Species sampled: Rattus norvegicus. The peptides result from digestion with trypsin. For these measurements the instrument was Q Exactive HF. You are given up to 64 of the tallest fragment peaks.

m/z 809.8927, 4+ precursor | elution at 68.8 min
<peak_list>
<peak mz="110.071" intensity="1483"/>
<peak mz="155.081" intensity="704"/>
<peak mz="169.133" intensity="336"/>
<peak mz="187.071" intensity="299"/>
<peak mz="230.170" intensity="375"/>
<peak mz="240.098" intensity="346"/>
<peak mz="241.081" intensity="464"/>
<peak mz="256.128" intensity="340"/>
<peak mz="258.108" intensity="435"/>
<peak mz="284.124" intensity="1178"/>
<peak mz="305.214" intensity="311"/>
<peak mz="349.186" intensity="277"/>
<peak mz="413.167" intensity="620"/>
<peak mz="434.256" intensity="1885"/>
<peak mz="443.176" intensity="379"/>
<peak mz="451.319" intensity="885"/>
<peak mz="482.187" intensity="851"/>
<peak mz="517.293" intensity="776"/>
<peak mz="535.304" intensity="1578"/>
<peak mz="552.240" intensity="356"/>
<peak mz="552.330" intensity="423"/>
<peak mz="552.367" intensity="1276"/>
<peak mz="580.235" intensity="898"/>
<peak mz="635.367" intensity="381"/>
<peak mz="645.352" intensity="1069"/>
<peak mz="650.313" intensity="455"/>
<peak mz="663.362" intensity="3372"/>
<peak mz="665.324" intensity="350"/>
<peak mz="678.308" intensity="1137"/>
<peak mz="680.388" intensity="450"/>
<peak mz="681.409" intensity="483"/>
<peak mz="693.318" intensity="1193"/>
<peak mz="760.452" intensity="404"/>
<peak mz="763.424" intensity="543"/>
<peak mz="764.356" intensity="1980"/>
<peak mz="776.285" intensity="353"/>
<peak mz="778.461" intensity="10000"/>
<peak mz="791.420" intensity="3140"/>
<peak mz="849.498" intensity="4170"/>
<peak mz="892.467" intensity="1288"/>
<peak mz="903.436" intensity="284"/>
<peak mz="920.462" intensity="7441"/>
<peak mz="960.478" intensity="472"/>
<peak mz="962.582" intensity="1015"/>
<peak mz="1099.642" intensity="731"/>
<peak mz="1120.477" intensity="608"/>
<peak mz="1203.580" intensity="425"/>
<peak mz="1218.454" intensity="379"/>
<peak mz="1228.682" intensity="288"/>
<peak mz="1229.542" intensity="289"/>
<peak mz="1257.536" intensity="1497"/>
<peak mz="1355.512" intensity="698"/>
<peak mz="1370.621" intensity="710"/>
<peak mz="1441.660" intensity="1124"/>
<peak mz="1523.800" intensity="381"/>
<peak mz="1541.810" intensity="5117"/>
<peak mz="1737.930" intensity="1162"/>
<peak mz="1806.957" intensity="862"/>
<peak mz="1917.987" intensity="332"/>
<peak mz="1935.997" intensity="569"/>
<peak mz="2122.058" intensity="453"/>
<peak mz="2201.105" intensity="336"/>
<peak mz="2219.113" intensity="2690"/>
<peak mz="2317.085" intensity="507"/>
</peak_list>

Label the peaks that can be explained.
451.319  y1 +K(tmtpro)
552.367  y2 +T
681.409  y3 +E
778.461  y4 +P
849.498  y5 +A
962.582  y6 +L
1099.642  y7 +H
1228.682  y8 +E
1541.810  y11 +PSE
1737.930  y13 +PV
2317.085  y18
434.256  b1 +(tmtpro)-E
535.304  b2 +T
663.362  b3 +Q
791.420  b4 +Q
920.462  b5 +E
1203.580  b8 +PGE
760.452  y4-H2O
1523.800  y11-H2O
1806.957  y14-H3PO4
1935.997  y15-H3PO4
2122.058  y17-H3PO4
2219.113  y18-H3PO4
517.293  b2-H2O
645.352  b3-H2O
903.436  b5-NH3
635.367  a3
763.424  a4
892.467  a5
155.081  int. PG
187.071  int. GE
240.098  int. QE-H2O
258.108  int. QE
284.124  int. EPG
413.167  int. EPGE
443.176  int. PSEE
580.235  int. PSEEH
693.318  int. PSEEHL
110.071  imm. H
305.214  tag ion

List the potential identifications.
(tmtpro)-ETQQEPGEES(ph)PVPSEEHLAPETK(tmtpro)
Estimated probability: 99%
Lower-ranked matches: n/a